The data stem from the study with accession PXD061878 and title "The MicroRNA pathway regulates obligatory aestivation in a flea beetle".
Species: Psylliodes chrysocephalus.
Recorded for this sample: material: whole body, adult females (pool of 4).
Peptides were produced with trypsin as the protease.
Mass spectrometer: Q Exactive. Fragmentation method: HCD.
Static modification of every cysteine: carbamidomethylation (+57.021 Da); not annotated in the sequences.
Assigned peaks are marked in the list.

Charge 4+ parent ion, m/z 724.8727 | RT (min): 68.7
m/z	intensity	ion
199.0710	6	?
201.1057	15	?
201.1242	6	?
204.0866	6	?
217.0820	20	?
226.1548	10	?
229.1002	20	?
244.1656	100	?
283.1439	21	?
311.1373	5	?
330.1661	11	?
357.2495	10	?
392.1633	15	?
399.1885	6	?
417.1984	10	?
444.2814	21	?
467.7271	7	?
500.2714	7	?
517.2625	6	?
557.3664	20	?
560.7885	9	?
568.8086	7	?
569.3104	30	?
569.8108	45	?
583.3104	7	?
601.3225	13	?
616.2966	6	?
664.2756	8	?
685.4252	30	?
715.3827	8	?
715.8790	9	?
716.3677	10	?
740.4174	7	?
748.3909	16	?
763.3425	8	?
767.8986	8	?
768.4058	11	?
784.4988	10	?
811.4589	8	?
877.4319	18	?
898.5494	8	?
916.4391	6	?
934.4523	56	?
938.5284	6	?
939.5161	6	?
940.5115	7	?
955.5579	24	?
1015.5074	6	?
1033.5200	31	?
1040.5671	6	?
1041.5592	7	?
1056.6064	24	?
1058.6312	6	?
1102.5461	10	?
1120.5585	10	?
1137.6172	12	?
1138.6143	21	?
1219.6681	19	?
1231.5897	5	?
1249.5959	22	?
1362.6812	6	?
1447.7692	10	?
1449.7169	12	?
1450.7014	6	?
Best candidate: no peptide assigned
Measured neutral mass: 2895.462 Da